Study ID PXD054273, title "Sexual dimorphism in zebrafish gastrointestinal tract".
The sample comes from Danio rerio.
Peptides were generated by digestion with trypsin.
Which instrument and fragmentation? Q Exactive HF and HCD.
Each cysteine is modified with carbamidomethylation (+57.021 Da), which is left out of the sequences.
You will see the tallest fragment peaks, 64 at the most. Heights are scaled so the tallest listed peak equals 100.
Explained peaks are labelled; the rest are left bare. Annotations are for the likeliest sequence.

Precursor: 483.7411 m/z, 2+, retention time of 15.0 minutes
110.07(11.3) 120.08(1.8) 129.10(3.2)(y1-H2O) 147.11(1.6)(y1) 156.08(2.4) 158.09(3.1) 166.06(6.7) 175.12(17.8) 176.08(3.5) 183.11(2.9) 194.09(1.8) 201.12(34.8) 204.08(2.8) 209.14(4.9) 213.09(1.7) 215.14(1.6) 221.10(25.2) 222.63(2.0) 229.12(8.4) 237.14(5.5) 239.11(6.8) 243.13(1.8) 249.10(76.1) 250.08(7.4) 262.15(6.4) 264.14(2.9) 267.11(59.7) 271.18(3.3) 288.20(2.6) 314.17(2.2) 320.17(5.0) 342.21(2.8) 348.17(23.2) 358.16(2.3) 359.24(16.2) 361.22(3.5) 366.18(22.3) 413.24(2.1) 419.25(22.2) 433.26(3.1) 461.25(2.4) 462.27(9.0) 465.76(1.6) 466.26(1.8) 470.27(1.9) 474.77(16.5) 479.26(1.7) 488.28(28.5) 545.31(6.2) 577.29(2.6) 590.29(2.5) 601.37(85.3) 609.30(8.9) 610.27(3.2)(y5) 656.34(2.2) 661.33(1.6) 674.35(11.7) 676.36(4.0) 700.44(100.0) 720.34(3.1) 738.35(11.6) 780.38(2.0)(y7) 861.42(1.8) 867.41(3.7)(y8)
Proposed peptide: VSGIATMCK
Certainty: more likely than not, 75%
Also possible: other (less likely, 25%)
Probable co-eluting peptide: DLEM(ox)TVSR (2+, m/z 483.73): y1 175.12, b2 229.12, y2 262.15, b3 358.16, y3 361.22, y4 462.27, y5 609.30, y6 738.35